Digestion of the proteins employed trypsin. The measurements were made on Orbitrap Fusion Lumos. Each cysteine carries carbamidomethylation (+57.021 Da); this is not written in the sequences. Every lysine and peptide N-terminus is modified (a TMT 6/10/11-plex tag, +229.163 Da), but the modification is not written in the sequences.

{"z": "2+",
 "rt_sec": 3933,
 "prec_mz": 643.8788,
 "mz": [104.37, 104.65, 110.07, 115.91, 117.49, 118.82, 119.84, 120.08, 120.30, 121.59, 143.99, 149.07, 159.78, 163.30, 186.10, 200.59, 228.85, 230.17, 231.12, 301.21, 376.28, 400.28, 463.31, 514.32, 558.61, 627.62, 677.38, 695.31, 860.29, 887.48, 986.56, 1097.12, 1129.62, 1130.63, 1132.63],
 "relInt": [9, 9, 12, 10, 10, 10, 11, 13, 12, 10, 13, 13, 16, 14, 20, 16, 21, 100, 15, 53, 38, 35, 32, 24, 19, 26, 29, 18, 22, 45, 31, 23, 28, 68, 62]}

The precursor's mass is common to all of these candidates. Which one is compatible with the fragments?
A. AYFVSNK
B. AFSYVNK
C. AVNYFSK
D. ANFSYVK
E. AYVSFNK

It's C: AVNYFSK.

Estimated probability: 0.99
Peak annotations:
- imm. F, 120.08
- whole tag, 230.17
- b1+, 301.21
- y1+, 376.28
- b2+, 400.28
- y2+, 463.31
- b3+, 514.32
- b4+, 677.38
- y5+, 887.48
- y6+, 986.56